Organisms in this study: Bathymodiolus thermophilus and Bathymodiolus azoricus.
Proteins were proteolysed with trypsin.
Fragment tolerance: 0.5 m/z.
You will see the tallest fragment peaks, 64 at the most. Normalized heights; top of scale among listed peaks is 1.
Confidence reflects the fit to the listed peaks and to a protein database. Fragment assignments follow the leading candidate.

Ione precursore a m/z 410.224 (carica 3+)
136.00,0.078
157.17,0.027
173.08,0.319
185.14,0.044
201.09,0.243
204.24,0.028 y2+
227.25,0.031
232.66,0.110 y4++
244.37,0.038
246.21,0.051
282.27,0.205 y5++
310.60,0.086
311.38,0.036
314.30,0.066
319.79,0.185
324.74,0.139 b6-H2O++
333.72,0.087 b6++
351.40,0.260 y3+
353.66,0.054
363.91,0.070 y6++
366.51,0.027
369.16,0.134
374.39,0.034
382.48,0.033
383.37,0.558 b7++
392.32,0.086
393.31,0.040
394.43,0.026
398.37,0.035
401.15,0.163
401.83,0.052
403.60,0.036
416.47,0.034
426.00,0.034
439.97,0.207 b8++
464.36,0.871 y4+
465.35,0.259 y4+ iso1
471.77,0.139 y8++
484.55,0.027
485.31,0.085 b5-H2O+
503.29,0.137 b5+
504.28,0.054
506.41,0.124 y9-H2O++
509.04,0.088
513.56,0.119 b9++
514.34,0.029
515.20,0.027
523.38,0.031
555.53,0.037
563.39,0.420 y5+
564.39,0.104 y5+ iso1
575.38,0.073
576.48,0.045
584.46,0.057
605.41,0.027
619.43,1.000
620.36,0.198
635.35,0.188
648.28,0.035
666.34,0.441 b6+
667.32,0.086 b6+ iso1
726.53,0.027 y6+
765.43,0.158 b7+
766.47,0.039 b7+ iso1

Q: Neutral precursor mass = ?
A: It is 1227.650 Da, since (m/z − 1.00728) × 3 gives that value.

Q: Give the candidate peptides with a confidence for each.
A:
1. KASESYVIFGK (0.99)